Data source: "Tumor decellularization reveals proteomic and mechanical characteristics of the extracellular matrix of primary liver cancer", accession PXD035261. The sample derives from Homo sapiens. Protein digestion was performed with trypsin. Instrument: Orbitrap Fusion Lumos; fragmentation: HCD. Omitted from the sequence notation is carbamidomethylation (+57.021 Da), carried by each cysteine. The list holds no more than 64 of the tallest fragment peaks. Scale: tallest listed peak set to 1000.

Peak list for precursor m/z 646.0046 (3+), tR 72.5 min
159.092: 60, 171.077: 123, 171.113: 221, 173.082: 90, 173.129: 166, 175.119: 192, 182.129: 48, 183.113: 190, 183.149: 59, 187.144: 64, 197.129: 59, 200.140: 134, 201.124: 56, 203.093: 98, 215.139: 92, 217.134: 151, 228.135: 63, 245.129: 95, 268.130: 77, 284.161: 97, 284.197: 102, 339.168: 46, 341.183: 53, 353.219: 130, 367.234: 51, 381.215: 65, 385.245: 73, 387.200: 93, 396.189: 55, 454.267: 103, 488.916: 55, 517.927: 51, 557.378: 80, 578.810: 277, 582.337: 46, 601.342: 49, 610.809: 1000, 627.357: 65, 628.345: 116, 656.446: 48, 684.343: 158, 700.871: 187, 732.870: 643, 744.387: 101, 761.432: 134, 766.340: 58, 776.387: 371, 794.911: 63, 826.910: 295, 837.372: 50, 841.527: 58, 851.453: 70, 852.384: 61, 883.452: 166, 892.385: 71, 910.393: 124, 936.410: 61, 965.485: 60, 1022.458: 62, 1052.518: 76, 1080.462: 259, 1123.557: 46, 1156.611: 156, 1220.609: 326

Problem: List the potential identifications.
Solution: AVLTSPFPASGM(+15.99)PVKFDR
Estimated confidence: confident, 99%

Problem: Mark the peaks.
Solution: b2 171.11; y1 175.12; internal LT-CO 187.14; internal PV 197.13; internal LT 215.14; internal PF-CO 217.13; internal PF 245.13; b3 284.20; b4-H2O 367.23; y6++ 381.22; b4 385.25; b5-H2O 454.27; y11-CH4SO++ 578.81; y11++ 610.81; y12++ 684.34; y13-CH4SO++ 700.87; y13++ 732.87; y14-CH4SO++ 744.39; y6 761.43; y14++ 776.39; y15-CH4SO++ 794.91; y15++ 826.91; y16-CH4SO++ 851.45; y16++ 883.45; y8 965.49; y9 1052.52; y10 1123.56; y11-CH4SO 1156.61; y11 1220.61

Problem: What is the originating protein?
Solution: Collagen alpha-2(VIII) chain (COL8A2, P25067), residues 579 to 596.

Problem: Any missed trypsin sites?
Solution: Missed cleavage count: 1; located after K15.

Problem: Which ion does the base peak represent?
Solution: At m/z 610.809 the ion is y11++, which denotes the last 11 residues (PASGMPVKFDR), charge 2+.

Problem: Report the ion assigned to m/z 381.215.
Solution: At m/z 381.215 the ion is y6++, which denotes the last 6 residues (PVKFDR), charge 2+.